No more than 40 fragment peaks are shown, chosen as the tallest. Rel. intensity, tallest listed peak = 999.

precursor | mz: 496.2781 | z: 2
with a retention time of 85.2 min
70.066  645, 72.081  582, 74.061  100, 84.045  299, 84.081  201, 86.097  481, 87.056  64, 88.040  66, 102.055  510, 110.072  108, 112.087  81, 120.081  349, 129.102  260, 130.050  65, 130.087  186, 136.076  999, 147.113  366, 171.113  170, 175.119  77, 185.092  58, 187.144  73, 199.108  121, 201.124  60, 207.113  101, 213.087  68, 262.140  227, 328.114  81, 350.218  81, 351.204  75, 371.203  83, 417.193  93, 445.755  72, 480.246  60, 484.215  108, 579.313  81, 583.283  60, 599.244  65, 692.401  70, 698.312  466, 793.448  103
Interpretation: TPTLVEGFK
Estimated probability: 0.99
Modified residues: none | Elemental formula: C46H74N10O14 | Calculated monoisotopic mass: 990.5386 Da | Precursor error: +3.1 ppm | Backbone bonds with an ion: 7 of 8 | Source protein: ATPase asna-1 (asna-1, P30632) | Protein positions: 71-79 | Order not fixed by the main ion series: G7-F8
Peak assignments: 147.113 (y1) | 351.204 (y3) | 480.246 (y4) | 579.313 (y5) | 692.401 (y6) | 793.448 (y7) | 445.755 (y8^2) | 199.108 (b2) | 129.102 (y1-H2O) | 130.087 (y1-NH3) | 74.061 (a1) | 171.113 (a2) | 70.066 (Imm-P) | 72.081 (Imm-V) | 84.045 (Imm-E-H2O) | 84.081 (Imm-K-NH3) | 86.097 (Imm-L/I) | 102.055 (Imm-E) | 120.081 (Imm-F)

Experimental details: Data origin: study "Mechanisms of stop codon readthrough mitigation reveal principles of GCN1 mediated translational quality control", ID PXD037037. The study covers Caenorhabditis elegans and Homo sapiens. Digestion protease: trypsin. Acquisition: HCD on Q Exactive HF.